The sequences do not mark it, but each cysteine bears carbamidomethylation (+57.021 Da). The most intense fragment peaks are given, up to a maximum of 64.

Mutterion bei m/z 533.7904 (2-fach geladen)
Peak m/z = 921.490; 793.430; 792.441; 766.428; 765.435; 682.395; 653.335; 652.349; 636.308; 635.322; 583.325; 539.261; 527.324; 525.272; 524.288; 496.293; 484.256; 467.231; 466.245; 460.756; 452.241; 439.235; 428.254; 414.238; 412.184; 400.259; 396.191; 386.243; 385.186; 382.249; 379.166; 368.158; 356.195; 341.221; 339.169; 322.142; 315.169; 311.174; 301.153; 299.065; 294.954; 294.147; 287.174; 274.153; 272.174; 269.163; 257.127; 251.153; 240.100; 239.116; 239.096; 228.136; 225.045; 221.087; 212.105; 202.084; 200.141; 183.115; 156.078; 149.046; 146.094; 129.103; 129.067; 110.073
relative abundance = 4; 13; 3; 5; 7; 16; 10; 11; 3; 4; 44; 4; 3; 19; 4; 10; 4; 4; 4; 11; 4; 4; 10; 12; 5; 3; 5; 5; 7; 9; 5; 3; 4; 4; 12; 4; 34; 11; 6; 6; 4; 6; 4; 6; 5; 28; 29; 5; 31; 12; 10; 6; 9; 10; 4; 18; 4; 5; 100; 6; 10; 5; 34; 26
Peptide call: GAQQVSNLIH
Estimated confidence: very strong, 99%
Other contenders: none found
Monoisotopic mass: 1065.5567 Da | Precursor mass error: +8.9 ppm | Matched intensity: 72% | Bond coverage: 8 of 9 | Taxon: Homo sapiens | Observed mass: 1065.566 Da
Identified fragments: [(156.078, "y1"), (269.163, "y2"), (382.249, "y3"), (496.293, "y4"), (583.325, "y5"), (682.395, "y6"), (129.067, "b2"), (257.127, "b3"), (385.186, "b4"), (484.256, "b5"), (251.153, "y2-H2O"), (792.441, "y7-H2O"), (793.430, "y7-NH3"), (921.490, "y8-NH3"), (460.756, "y8-H2O++"), (239.116, "b3-H2O"), (240.100, "b3-NH3"), (368.158, "b4-NH3"), (466.245, "b5-H2O"), (467.231, "b5-NH3"), (525.272, "precursor-NH3++"), (200.141, "internal QV-CO"), (202.084, "internal SN"), (228.136, "internal QV"), (301.153, "internal VSN"), (315.169, "internal QVS"), (341.221, "internal NLI"), (356.195, "internal QQV"), (414.238, "internal VSNL"), (428.254, "internal SNLI"), (110.073, "H immonium")]

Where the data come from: The sample under study is from Homo sapiens. These are HCD spectra.